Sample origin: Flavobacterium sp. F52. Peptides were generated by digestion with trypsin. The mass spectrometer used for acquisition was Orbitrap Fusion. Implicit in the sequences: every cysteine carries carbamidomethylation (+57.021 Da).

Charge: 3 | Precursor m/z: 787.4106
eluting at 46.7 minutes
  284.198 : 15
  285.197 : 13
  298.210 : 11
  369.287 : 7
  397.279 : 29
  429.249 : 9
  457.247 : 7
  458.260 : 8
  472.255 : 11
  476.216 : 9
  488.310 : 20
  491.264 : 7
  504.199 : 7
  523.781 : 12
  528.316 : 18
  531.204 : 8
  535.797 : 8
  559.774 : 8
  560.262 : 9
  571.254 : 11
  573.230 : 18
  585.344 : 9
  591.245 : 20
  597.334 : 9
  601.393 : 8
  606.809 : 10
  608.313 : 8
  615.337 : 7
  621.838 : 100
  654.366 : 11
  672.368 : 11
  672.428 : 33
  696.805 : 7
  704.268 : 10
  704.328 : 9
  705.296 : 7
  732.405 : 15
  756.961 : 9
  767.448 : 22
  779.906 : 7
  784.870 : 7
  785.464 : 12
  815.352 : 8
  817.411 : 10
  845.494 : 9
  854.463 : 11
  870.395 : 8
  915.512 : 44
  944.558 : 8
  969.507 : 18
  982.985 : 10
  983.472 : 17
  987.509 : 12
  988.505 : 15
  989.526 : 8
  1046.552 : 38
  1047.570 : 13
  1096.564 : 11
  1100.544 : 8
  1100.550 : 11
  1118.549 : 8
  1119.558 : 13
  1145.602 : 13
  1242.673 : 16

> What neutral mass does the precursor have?
2359.210 Da, calculated as (m/z − 1.00728) × 3.

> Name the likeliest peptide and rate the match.
* VAIIMGSISDMPVMQDAIDILK, 99%

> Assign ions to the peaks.
284.198  b3
298.210  int AII
369.287  a4
397.279  b4
429.249  int AIIM
458.260  y8²⁺
488.310  y4
523.781  y9²⁺
528.316  b5
571.254  int PVMQD
585.344  b6
601.393  y5
621.838  y11²⁺
654.366  b7-H2O
672.368  b7
672.428  y6
767.448  b8-H2O
785.464  b8
915.512  y8
969.507  b10-H2O
987.509  b10
1046.552  y9
1100.550  b11-H2O
1118.549  b11
1145.602  y10
1242.673  y11

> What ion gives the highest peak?
The ion at m/z 621.838 is y11²⁺, corresponding to the last 11 residues (PVMQDAIDILK), charge 2+.

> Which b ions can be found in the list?
b3, b4, b5, b6, b7, b8, b10 and b11.

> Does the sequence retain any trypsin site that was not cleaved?
No.